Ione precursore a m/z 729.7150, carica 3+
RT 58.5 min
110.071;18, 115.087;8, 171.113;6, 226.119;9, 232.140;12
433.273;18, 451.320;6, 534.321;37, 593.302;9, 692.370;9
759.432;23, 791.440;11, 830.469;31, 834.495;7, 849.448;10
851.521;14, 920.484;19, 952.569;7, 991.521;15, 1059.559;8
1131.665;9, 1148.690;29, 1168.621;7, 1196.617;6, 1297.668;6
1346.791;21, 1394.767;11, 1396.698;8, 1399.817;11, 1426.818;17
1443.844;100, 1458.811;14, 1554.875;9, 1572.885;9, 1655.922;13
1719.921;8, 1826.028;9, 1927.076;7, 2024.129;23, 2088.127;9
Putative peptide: (tmtpro)-QC(cam)VVGPNHAAFLLEDGR
P(correct): 0.99
Modified residues: a TMTpro tag on the N-terminus and carbamidomethylation on C2 | Formula: C89[13C]7H152N26[15N]2O28S | Error: +0.2 ppm | Share of listed intensity explained: 25% | Backbone bonds with an ion: 9 of 16 | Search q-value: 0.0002 | Protein match: E3 ubiquitin-protein ligase UBR5 (Ubr5, Q62671) | Residues: 40-56 | Taxon: Rattus norvegicus | Order taken from the database: G5-N7, F11-D15, G16-R17
Peak assignments: {"110.071": "immonium H", "232.140": "y2", "433.273": "b1", "593.302": "b2", "692.370": "b3", "791.440": "b4", "849.448": "y7", "920.484": "y8", "991.521": "y9", "1059.559": "b7", "1168.621": "a8", "1196.617": "b8", "1396.698": "y13"}

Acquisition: The sample originates from Rattus norvegicus. Conditions of this sample: material: hippocampus; time: aged (70 weeks old at start); tmt mix: ethanol gavage and water gavage rats; fraction: 24. The digestion used trypsin. The experiment used Q Exactive HF as its mass spectrometer.